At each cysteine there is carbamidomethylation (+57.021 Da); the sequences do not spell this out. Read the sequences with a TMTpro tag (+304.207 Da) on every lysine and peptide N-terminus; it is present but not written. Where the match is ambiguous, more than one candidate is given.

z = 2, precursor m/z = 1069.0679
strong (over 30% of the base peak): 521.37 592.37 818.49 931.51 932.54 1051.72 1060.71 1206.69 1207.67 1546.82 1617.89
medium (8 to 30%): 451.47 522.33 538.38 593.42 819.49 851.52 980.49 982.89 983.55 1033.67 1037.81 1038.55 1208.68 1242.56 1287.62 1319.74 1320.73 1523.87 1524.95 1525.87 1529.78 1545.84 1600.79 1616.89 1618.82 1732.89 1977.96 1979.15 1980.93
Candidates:
#1 TDAPELPEENQASK (confidence 99%)
Theoretical neutral mass: 2136.1196 Da; Error: +0.8 ppm; Share of listed intensity explained: 39%; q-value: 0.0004; Precursor neutral mass: 2136.121 Da
Interpreted peaks: 451.47 is y1, 521.37 is b2, 522.33 is b2 iso1, 538.38 is y2, 592.37 is b3, 593.42 is b3 iso1, 818.49 is b5, 851.52 is y5, 931.51 is b6, 980.49 is y6, 1206.69 is y8, 1319.74 is y9, 1545.84 is y11, 1616.89 is y12

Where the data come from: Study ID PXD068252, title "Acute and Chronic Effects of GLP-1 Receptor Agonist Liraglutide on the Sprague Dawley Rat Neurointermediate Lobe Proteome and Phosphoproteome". The sample derives from Rattus norvegicus. Experimental condition: material: neurointermediate lobe of pituitary; strain: Sprague Dawley; fraction: 10. Enzyme: trypsin. Run on Orbitrap Fusion Lumos, fragmented with CID. Expect fragment mass errors of up to 0.5 m/z.